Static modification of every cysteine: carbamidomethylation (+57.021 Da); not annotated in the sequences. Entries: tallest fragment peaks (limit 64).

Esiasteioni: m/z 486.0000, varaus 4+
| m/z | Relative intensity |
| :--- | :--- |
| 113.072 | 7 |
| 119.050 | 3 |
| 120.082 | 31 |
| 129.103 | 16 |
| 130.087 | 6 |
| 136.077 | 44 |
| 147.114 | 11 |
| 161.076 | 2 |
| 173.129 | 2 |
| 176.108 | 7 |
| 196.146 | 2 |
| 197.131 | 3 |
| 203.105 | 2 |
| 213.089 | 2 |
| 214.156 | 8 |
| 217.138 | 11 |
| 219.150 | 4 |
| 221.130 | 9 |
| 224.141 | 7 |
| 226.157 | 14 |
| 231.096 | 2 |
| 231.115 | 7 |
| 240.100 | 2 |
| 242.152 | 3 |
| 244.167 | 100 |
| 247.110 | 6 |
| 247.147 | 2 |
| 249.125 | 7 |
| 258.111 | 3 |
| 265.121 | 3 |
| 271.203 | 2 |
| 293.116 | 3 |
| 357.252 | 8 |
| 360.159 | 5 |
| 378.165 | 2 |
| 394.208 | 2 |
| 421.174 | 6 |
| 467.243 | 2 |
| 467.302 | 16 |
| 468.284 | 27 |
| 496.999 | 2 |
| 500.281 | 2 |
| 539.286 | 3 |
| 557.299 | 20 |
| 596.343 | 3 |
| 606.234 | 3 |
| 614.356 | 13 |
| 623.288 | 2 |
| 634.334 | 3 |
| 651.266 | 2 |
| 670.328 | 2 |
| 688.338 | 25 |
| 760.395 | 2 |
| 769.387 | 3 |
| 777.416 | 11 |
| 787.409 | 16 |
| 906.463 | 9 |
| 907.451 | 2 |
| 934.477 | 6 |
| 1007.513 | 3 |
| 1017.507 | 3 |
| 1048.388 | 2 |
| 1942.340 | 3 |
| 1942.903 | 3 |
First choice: KLEEGMVFTEYEQIPK
Certainty: secure, 99%
Next best: -
Modified residues: none; Formula: C88H137N19O28S; Monoisotopic mass: 1939.9601 Da; Error: +5.5 ppm; Share of listed intensity explained: 82%; Protein's organism: Homo sapiens; Order taken from the database: K1-G5, E12-Q13
Labelled peaks: 120.082 imm. F, 129.103 y1-18, 130.087 y1-17, 136.077 imm. Y, 147.114 y1, 214.156 internal QI-28, 219.150 internal VF-28, 221.130 internal FT-28, 226.157 y2-18, 231.115 internal FT-18, 240.100 internal EQ-18, 242.152 internal QI, 244.167 y2, 247.147 internal VF, 249.125 internal FT, 258.111 internal EQ, 265.121 internal EY-28, 293.116 internal EY, 357.252 y3, 394.208 b7(2+), 421.174 internal YEQ, 467.302 y4-18, 468.284 y4-17, 539.286 b5-18, 557.299 b5, 596.343 y5-18, 614.356 y5, 670.328 b6-18, 688.338 b6, 760.395 y6-17, 777.416 y6, 787.409 b7, 906.463 y7, 934.477 b8, 1007.513 y8, 1017.507 b9-18

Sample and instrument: The biological source of the sample is Homo sapiens. The protease here was trypsin. Spectra were acquired by HCD fragmentation.